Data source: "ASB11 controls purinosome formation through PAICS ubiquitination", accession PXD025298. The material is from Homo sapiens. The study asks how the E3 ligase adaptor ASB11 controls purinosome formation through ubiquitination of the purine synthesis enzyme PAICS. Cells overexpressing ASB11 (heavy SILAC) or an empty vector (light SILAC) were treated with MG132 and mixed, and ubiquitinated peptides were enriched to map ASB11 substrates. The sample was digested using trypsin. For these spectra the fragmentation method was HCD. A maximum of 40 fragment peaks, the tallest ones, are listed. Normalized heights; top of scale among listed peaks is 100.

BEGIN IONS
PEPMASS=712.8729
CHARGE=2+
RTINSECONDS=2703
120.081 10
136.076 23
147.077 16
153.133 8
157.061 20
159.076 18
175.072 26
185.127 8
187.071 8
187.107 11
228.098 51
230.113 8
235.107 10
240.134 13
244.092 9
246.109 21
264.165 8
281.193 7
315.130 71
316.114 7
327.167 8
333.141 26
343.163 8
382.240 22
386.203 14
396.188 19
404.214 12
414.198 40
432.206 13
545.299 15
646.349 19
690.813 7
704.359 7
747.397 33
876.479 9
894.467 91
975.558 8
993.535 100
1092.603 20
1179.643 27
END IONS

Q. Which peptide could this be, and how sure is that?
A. SSASVVFTTYTQK[Label:13C(6)] (99%)

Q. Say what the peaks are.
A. 153.133 y1+, 281.193 y2+, 382.240 y3+, 545.299 y4+, 646.349 y5+, 747.397 y6+, 894.467 y7+, 993.535 y8+, 1092.603 y9+, 1179.643 y10+, 175.072 b2+, 246.109 b3+, 333.141 b4+, 432.206 b5+, 264.165 y2-NH3+, 157.061 b2-H2O+, 228.098 b3-H2O+, 315.130 b4-H2O+, 414.198 b5-H2O+, 147.077 a2+, 404.214 a5+, 704.359 precursor-NH3++, 159.076 int(SA), 187.107 int(SV), 230.113 int(TQ), 120.081 immonium F, 136.076 immonium Y

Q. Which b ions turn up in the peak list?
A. b2, b3, b4 and b5.

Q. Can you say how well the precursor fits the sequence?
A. Calc. m/z 712.8718, error +1.5 ppm.

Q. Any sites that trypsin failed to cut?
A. Missed cleavages: none.

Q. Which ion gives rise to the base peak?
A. Assignment for m/z 993.535: y8+, i.e. the last 8 residues (VFTTYTQK), charge 1+.